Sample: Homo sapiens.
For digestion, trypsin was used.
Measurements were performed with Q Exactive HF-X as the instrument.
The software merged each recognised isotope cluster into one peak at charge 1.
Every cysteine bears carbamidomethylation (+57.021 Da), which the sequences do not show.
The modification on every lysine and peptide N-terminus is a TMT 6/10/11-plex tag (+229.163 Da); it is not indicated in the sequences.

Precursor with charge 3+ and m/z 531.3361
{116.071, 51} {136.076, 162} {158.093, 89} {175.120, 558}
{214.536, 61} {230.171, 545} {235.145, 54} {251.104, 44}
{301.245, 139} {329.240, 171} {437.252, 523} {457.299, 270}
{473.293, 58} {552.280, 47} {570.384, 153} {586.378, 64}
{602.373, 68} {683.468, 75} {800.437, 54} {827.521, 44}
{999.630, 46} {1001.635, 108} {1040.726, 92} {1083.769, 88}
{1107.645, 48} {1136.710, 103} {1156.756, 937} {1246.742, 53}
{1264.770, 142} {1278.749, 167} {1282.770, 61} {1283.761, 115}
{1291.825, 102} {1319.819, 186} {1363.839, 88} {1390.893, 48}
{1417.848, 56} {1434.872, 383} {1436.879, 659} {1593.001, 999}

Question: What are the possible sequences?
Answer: VQILKDYVR, 0.99

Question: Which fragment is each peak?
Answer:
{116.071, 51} [?] {136.076, 162} [immonium Y] {158.093, 89} [y1-NH3] {175.120, 558} [y1]
{214.536, 61} [?] {230.171, 545} [whole tag] {235.145, 54} [?] {251.104, 44} [?]
{301.245, 139} [a1] {329.240, 171} [b1] {437.252, 523} [y3] {457.299, 270} [b2]
{473.293, 58} [?] {552.280, 47} [y4] {570.384, 153} [b3] {586.378, 64} [int(LKD)]
{602.373, 68} [?] {683.468, 75} [b4] {800.437, 54} [?] {827.521, 44} [?]
{999.630, 46} [?] {1001.635, 108} [?] {1040.726, 92} [b5] {1083.769, 88} [?]
{1107.645, 48} [?] {1136.710, 103} [?] {1156.756, 937} [?] {1246.742, 53} [y8-NH3]
{1264.770, 142} [?] {1278.749, 167} [?] {1282.770, 61} [?] {1283.761, 115} [?]
{1291.825, 102} [?] {1319.819, 186} [?] {1363.839, 88} [?] {1390.893, 48} [?]
{1417.848, 56} [?] {1434.872, 383} [?] {1436.879, 659} [?] {1593.001, 999} [?]

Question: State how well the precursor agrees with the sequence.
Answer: The deviation from the calculated m/z of 531.3360 is +0.1 ppm.

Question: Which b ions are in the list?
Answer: b1, b2, b3, b4 and b5.

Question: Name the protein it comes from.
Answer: ATP-citrate synthase (ACLY, P53396), residues 987 to 995.